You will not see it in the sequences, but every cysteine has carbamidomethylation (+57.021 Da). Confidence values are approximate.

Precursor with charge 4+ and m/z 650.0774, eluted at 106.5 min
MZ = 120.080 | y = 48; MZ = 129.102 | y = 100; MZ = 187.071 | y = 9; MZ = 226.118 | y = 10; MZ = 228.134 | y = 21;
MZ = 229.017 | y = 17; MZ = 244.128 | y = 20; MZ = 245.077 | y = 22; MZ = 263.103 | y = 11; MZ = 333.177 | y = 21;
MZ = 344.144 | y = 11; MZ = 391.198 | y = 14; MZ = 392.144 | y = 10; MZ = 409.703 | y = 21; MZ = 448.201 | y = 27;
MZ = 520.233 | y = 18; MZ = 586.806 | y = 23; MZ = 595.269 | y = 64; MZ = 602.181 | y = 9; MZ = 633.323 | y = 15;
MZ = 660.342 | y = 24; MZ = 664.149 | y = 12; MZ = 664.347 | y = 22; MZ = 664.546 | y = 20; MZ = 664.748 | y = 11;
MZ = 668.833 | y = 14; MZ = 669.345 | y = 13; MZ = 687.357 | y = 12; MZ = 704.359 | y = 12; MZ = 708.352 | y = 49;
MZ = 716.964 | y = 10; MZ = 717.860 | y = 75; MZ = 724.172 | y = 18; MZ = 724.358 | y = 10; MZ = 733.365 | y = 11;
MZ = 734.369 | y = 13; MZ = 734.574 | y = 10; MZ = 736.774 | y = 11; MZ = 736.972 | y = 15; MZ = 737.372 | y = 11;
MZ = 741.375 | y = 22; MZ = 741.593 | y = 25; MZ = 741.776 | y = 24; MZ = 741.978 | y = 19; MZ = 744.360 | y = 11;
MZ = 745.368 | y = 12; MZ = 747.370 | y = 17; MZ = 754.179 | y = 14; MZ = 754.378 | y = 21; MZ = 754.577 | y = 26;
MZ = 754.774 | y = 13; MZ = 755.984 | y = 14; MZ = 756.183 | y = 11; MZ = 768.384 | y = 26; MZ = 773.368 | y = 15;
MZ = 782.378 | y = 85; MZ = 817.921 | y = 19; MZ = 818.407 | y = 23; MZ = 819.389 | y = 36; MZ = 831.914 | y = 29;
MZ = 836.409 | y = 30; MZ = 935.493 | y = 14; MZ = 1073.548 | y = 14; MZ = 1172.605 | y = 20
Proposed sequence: KIDASKSVDEVFDEVVQIFDKEG
P(correct): 0.98
Chemical formula: C115H181N27O41; Calculated mass: 2596.2908 Da; Error: -4.0 ppm; Matched intensity: 54%; Backbone bonds with an ion: 11 of 22; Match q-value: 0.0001; From protein: UMP-CMP kinase (CMPK1, P30085); Protein positions: 174-196; Organism: Homo sapiens; Observed mass: 2596.280 Da
Peak identities: [(120.08, "imm F"), (187.07, "y(2)-18"), (228.13, "internal VQ"), (244.13, "internal DK"), (245.08, "internal DE"), (263.10, "internal FD"), (333.18, "y(3)"), (344.14, "internal VDE"), (391.20, "internal FDK"), (392.14, "internal FDE"), (409.70, "y(7)-18^2"), (448.20, "y(4)"), (586.81, "b(11)^2"), (595.27, "y(5)"), (660.34, "b(12)^2"), (708.35, "y(6)"), (717.86, "b(13)^2"), (754.38, "y(13)-17^2"), (773.37, "b(14)-18^2"), (782.38, "b(14)^2"), (818.41, "y(7)-18"), (819.39, "y(7)-17"), (831.91, "b(15)^2"), (836.41, "y(7)"), (935.49, "y(8)"), (1073.55, "b(10)"), (1172.61, "b(11)")]

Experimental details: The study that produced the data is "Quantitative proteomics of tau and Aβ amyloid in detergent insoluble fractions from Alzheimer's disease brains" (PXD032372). The biological source of the sample is Homo sapiens. Sample details: material: frontal cortex; clinical group: Alzheimer's disease. Protein digestion was performed with Lys-N. Acquired on Orbitrap Eclipse with HCD.